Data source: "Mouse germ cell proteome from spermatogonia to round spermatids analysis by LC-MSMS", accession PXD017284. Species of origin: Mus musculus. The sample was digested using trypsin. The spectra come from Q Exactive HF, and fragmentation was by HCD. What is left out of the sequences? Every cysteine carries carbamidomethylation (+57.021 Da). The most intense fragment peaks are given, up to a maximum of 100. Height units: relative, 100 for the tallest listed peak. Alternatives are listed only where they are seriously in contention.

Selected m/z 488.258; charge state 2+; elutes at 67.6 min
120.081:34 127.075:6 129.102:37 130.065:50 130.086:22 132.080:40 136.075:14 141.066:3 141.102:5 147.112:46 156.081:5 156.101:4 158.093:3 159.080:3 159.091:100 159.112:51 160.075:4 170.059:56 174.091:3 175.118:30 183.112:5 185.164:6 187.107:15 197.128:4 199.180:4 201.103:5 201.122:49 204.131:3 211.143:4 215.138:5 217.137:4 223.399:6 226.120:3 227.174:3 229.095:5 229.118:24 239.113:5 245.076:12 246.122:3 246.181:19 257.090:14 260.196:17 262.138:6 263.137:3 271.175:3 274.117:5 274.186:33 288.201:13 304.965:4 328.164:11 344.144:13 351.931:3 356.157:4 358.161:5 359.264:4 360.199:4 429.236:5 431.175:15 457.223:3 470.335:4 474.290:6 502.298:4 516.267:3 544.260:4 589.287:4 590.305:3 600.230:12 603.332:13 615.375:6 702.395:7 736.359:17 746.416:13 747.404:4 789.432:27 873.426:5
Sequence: WSVEDIVK
P(correct): 99%
Lower-ranked matches: nothing close
Mods: none; Calculated monoisotopic mass: 974.5073 Da; Explained intensity: 32%; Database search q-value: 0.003; Source protein: Importin subunit alpha-1 (Kpna2, P52293); Species: Mus musculus; Measured neutral mass: 974.501 Da
Peak assignments: 159.09 -> immonium W, 147.11 -> y1, 129.10 -> y1-18, 789.43 -> y7, 130.09 -> y1-17, 246.18 -> y2, 431.18 -> int(SVED), 344.14 -> int(VED), 603.33 -> y5, 702.40 -> y6, 474.29 -> y4, 358.16 -> int(EDI), 274.12 -> b2, 359.26 -> y3, 246.12 -> a2